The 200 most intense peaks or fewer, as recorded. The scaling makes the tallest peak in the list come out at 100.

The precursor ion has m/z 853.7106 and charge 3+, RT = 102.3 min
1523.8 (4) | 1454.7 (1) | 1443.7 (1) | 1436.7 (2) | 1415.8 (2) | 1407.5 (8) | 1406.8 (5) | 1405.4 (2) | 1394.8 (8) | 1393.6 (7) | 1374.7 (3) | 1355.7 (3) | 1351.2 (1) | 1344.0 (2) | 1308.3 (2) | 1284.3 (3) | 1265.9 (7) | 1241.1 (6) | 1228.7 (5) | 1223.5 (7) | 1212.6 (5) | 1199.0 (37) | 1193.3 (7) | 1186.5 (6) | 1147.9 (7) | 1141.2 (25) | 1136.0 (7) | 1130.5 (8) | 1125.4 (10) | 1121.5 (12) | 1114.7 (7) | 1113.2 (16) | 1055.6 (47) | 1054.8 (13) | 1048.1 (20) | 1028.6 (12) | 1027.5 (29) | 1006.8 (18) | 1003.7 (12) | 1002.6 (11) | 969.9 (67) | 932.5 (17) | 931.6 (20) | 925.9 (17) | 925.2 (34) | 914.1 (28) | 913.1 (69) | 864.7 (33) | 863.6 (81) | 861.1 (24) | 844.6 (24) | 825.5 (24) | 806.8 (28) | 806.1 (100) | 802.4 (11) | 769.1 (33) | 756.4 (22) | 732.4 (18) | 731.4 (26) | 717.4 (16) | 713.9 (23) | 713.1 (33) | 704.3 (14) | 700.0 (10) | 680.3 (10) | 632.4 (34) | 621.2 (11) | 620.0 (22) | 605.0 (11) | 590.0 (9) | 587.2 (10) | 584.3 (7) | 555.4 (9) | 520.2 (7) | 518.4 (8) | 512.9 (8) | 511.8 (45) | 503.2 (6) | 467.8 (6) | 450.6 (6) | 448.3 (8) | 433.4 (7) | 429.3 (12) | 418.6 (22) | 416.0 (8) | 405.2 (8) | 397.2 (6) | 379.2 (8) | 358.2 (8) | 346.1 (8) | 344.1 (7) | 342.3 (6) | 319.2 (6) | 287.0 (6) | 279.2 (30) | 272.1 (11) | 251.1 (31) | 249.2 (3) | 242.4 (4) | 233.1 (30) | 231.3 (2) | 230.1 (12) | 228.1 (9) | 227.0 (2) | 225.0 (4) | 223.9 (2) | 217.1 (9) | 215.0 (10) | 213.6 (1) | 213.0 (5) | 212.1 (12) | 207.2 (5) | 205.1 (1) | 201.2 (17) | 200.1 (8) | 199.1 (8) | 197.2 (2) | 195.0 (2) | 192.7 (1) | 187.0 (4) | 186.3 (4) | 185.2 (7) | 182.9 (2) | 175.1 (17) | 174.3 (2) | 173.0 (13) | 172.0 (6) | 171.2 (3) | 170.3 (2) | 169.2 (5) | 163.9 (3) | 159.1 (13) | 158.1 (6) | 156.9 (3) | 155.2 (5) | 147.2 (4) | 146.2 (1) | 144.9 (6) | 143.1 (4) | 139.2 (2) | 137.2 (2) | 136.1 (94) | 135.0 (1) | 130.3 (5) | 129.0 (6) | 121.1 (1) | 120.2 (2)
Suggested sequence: YDGDGNLVDWWTDADRTEFGAR
Est. probability: 99%
Mods: none
Formula: C112H155N31O39
Calculated mass: 2558.1098 Da
Mass error: +0.0 ppm
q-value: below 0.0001
Protein match: PgPepO oligopeptidase Metallo peptidase MEROPS family M13 (MSMEI_0227, I7FCS2)
Neutral mass: 2558.110 Da
Peak annotations:
- 120.2: Imm-F
- 136.1: Imm-Y
- 158.1: y1-NH3
- 159.1: Imm-W
- 175.1: y1
- 228.1: y2-H2O
- 251.1: a2
- 279.2: b2
- 511.8: y9(2+)
- 620.0: y11(2+)
- 680.3: y6
- 713.1: y12(2+)
- 717.4: b7-H2O
- 769.1: b13(2+)
- 806.1: y13(2+)
- 863.6: y14(2+)
- 913.1: y15(2+)
- 969.9: y16(2+)
- 1141.2: y20(2+)

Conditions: The material is from Mycolicibacterium smegmatis. The sample: material: whole cells; medium: Middlebrook 7H9; time: mid-exponential phase (OD600 0.8); genotype: wild type. Peptides were generated by digestion with trypsin. Measured on Orbitrap Fusion. Fragment m/z values are accurate only to about 0.5.